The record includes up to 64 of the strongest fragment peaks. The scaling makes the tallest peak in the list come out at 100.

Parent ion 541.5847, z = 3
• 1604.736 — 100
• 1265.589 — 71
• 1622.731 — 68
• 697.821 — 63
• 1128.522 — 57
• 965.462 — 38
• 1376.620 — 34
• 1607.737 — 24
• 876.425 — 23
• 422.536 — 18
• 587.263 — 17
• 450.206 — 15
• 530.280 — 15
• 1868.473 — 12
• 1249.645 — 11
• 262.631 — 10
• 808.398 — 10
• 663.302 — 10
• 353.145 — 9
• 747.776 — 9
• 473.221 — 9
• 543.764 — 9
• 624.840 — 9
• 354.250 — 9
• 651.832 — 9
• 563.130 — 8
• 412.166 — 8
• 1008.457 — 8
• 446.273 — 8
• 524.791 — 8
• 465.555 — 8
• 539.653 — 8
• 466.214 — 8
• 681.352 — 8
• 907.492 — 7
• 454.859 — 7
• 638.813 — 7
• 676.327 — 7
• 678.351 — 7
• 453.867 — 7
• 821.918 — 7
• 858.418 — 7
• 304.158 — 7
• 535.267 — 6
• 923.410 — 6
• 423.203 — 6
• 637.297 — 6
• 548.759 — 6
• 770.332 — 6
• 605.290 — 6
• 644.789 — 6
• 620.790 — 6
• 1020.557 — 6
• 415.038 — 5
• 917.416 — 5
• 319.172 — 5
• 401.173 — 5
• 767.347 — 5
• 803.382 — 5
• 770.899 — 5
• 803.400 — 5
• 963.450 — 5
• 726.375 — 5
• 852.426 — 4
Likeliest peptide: EVEHYFRPDMGSR
Estimated probability: 0.99
Modified residues: none
Cleavages seen: 6 of 12
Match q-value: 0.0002
From protein: Collagen alpha-6(VI) chain (COL6A6, A6NMZ7)
Residues: 1085-1097
Observed mass: 1621.732 Da
Residues the ladder does not order: E1-V2, F6-D9, G11-R13
Matched peaks:
- y10, 1265.589
- prec, 1622.731
- y11++, 697.821
- y9, 1128.522
- y8, 965.462
- y11-H2O, 1376.620
- y10+++, 422.536
- b9++, 587.263
- y4, 450.206
- y3, 319.172

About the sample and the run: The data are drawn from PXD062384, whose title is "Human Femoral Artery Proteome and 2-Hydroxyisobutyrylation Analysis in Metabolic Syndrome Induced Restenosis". The sample comes from Homo sapiens. For digestion, trypsin was used. Data were collected on timsTOF Pro. The peak lists were processed by MaxQuant, which moves fragments of known charge to their 1+ m/z.